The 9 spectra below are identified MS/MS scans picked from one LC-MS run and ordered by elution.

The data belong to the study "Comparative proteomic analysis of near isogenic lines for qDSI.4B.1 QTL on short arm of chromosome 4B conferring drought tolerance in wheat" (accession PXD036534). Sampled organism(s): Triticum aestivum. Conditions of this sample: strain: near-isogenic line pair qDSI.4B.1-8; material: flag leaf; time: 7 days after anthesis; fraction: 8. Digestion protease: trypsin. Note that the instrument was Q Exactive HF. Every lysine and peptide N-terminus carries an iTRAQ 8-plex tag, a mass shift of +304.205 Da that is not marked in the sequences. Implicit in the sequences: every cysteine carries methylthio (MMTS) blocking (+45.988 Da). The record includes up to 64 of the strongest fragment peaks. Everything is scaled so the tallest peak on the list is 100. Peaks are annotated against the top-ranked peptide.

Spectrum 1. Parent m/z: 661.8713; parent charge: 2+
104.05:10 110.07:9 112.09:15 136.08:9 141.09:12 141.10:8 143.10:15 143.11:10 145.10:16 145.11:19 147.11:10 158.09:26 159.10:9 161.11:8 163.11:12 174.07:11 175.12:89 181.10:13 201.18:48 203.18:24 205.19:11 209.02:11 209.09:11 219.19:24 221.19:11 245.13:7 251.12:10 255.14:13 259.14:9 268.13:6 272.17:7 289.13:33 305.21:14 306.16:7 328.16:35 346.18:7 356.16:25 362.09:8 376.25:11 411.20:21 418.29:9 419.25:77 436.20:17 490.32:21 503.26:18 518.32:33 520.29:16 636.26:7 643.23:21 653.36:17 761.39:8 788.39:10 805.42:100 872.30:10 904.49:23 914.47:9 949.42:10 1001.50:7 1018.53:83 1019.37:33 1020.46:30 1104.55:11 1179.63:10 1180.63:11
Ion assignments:
175.12,y1
520.29,y4
805.42,y7
904.49,y8
419.25,b1
518.32,b2
158.09,y1-17
259.14,y2-17
503.26,y4-17
346.18,y6-17^2+
788.39,y7-17
490.32,a2
653.36,precursor-17^2+
112.09,Imm-R-17
Top candidate: NVPSTPFTR
Conf.: very high
Neutral mass: 1321.728 Da; Residues whose order the peaks leave open: P3-T5, P6-T8

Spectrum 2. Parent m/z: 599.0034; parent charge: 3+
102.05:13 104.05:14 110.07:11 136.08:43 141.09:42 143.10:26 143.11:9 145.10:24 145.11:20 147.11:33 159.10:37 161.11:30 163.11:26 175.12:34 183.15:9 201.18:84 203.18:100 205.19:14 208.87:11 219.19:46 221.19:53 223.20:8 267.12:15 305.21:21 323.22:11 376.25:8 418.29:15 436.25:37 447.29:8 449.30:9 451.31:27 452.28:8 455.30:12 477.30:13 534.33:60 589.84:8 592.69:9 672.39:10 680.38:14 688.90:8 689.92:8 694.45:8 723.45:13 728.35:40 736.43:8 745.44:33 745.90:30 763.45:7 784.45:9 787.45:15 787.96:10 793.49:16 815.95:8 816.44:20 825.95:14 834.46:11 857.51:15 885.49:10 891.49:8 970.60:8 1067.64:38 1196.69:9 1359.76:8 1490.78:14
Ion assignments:
175.12,y1
694.45,y3
857.51,y4
970.60,y5
1067.64,y6
534.33,y6^2+
1196.69,y7
1359.76,y8
680.38,y8^2+
436.25,b1
728.35,b3
589.84,y7-18^2+
102.05,Imm-E
104.05,Imm-M
136.08,Imm-Y
Top candidate: MYEPLYSKR
Conf.: very high
Neutral mass: 1793.988 Da; Residues whose order the peaks leave open: S7-K8

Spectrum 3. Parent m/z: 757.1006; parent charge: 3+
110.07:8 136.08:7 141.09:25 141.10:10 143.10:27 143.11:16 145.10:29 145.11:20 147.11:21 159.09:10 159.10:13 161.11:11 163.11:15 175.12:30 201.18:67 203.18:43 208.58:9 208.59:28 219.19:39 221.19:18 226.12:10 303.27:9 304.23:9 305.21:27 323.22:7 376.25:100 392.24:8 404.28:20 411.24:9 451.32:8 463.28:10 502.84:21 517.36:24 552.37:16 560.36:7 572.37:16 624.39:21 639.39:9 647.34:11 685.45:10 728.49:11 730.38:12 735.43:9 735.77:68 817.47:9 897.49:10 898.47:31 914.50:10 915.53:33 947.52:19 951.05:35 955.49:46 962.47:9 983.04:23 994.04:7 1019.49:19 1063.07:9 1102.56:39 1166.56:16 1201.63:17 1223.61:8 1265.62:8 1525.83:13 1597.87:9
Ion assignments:
175.12,y1
647.34,y6
962.47,y9
1019.49,y10
1166.56,y11
1265.62,y12
947.52,y15^2+
376.25,b1
572.37,b3
502.84,b4^2+
552.37,b5^2+
730.38,y7-64
898.47,y9-64
955.49,y10-64
1102.56,y11-64
1201.63,y12-64
915.53,y15-64^2+
897.49,b12-17^2+
735.77,precursor-64^3+
226.12,GPA internal
728.49,PVKV internal
305.21,intact tag
Top candidate: APVKVFGPAM(ox)STNVAR
Conf.: very high
Neutral mass: 2268.280 Da; Residues whose order the peaks leave open: P2-V3, P8-M10, S11-A15

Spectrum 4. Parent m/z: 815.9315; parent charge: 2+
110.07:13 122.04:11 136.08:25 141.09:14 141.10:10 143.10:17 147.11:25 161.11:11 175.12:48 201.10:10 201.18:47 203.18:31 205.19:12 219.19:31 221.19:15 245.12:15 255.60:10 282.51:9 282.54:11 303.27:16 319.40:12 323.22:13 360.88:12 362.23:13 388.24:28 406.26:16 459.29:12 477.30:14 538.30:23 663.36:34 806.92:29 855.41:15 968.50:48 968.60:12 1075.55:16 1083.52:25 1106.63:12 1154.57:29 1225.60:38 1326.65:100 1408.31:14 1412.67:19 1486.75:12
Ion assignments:
175.12,y1
538.30,y4
855.41,y7
968.50,y8
1083.52,y9
1154.57,y10
1225.60,y11
406.26,b1
477.30,b2
663.36,b4
245.12,y2-17
459.29,b2-18
1075.55,b8-18
806.92,precursor-18^2+
136.08,Imm-Y
Top candidate: TAADITSEYLSR
Conf.: very high
Protein: Glutamyl-tRNA(Gln) amidotransferase subunit A, chloroplastic/mitochondrial (GATA, A0A7H4LPP3); Neutral mass: 1629.848 Da; Residues whose order the peaks leave open: T6-E8, Y9-S11

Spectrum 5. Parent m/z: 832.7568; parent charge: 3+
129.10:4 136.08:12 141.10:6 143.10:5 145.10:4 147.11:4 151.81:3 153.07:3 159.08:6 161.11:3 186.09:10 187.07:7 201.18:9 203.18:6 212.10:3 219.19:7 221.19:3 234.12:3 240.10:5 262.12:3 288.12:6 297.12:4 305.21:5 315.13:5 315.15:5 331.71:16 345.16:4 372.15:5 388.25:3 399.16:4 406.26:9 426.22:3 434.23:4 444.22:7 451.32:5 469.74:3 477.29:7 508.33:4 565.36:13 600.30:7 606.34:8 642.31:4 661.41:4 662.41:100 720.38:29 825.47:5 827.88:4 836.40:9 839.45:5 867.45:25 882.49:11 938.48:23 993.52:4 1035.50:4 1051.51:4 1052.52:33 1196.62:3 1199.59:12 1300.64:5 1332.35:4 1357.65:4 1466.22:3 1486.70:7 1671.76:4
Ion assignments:
451.32,y1
508.33,y2
565.36,y3
662.41,y4
331.71,y4^2+
825.47,y5
882.49,y6
1196.62,y9
406.26,b1
477.29,b2
606.34,b3
720.38,b4
867.45,b5
938.48,b6
1052.52,b7
1199.59,b8
1300.64,b9
1357.65,b10
1486.70,b11
993.52,y7-17
1035.50,b7-17
839.45,a5
159.08,TG internal
186.09,AN internal
187.07,GE internal
212.10,PGG internal
234.12,NF-28 internal
262.12,NF internal
288.12,TGE internal
297.12,AEN-18 internal
315.13,AEN internal
372.15,GEQG internal
136.08,Imm-Y
305.21,intact tag
Top candidate: TAENFANFTGEQGYPGGK
Conf.: very high
Protein: Chlorophyll a-b binding protein, chloroplastic (LOC123189406, W5AY52); Neutral mass: 2495.249 Da; Residues whose order the peaks leave open: none

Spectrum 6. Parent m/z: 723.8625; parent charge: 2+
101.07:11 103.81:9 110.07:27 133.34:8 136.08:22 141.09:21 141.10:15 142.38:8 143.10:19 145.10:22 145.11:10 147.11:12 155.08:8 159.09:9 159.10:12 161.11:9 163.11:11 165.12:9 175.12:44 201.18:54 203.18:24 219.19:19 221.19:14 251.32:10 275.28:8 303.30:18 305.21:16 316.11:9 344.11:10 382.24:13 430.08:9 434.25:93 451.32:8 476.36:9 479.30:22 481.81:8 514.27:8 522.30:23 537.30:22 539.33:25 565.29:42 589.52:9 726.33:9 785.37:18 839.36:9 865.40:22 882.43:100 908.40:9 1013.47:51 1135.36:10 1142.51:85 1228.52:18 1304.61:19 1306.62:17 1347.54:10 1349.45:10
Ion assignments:
175.12,y1
539.33,y5
785.37,y7
882.43,y8
1013.47,y9
434.25,b1
565.29,b2
908.40,b5
522.30,y5-17
865.40,y8-17
537.30,a2
344.11,PPC internal
305.21,intact tag
Top candidate: EMPPCPPGLR
Conf.: very high
Neutral mass: 1445.710 Da; Residues whose order the peaks leave open: P4-C5, P6-L9

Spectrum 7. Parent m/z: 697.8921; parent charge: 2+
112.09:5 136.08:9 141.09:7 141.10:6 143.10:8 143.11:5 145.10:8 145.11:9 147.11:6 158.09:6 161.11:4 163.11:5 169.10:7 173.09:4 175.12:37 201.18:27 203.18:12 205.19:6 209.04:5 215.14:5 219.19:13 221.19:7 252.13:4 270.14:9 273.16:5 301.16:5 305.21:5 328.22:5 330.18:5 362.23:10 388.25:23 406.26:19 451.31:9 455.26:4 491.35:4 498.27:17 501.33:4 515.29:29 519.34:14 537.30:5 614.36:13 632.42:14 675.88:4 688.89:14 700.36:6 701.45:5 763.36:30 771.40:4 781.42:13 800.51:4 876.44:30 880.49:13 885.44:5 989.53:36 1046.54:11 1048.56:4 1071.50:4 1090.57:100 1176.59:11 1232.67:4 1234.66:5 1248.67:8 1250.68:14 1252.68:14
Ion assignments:
175.12,y1
515.29,y5
614.36,y6
763.36,y7
876.44,y8
989.53,y9
406.26,b1
519.34,b2
632.42,b3
781.42,b4
880.49,b5
1048.56,b7
158.09,y1-17
330.18,y3-17
498.27,y5-17
501.33,b2-18
491.35,a2
688.89,precursor-18^2+
141.10,PA-28 internal
169.10,PA internal
173.09,AT internal
252.13,PAT-18 internal
270.14,PAT internal
112.09,Imm-R-17
305.21,intact tag
Top candidate: TLLCVPATAR
Conf.: very high
Neutral mass: 1393.770 Da; Residues whose order the peaks leave open: P6-A7, T8-A9
Probably co-isolated: TMYANEGLGSFYK/3 at m/z 697.03, with y1 451.31, b2 537.30, b3 700.36, b4 771.40, b5 885.44, b7 1071.50

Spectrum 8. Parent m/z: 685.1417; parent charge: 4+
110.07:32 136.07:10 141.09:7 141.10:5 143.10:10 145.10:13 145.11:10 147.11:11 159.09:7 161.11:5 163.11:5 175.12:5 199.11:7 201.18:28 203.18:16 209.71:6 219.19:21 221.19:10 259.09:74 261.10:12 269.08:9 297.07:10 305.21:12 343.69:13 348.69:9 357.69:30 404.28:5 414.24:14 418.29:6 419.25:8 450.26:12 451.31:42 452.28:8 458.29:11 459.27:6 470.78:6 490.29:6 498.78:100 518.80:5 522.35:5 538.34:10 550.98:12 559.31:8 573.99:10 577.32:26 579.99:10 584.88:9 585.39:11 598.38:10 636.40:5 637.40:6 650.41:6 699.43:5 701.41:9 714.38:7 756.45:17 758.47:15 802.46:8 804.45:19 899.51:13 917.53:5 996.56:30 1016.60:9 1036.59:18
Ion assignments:
451.31,y1
598.38,y2
699.43,y3
756.45,y4
899.51,y10^2+
419.25,b1
490.29,b2
577.32,b3
714.38,b4
357.69,b4^2+
414.24,b5^2+
470.78,b6^2+
458.29,b7^3+
550.98,b9^3+
579.99,b10^3+
559.31,b3-18
348.69,b4-18^2+
110.07,Imm-H
136.07,Imm-Y
305.21,intact tag
Top candidate: NASHLLKYDSMLGTFK
Conf.: very high
Neutral mass: 2736.538 Da; Residues whose order the peaks leave open: Y8-D9, M11-L12

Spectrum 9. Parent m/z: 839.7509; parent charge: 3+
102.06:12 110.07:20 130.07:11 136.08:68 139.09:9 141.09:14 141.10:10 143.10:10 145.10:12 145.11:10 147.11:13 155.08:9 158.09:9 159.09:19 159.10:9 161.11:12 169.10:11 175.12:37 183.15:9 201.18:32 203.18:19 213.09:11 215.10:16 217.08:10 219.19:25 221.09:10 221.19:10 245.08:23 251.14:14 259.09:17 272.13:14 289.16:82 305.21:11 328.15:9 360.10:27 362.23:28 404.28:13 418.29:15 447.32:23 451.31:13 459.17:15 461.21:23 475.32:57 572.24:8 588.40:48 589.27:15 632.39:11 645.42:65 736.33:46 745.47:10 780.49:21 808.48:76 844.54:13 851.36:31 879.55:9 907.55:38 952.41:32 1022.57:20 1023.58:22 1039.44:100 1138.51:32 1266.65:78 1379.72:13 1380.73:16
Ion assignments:
175.12,y1
289.16,y2
461.21,y4
589.27,y5
736.33,y6
851.36,y7
952.41,y8
1039.44,y9
1138.51,y10
362.23,b1
475.32,b2
588.40,b3
645.42,b4
808.48,b5
907.55,b6
1022.57,b7
1266.65,b9
1379.72,b10
158.09,y1-17
272.13,y2-17
572.24,y5-17
447.32,a2
780.49,a5
879.55,a6
215.10,VD internal
217.08,TD internal
221.09,GY internal
245.08,DE internal
360.10,DED internal
459.17,VDED internal
102.06,Imm-E
136.08,Imm-Y
305.21,intact tag
1023.58,b7 13C
1380.73,b10 13C
Top candidate: GILGYVDEDLVSTDFQGDNR
Conf.: very high
Neutral mass: 2516.231 Da; Residues whose order the peaks leave open: E8-D9, G17-D18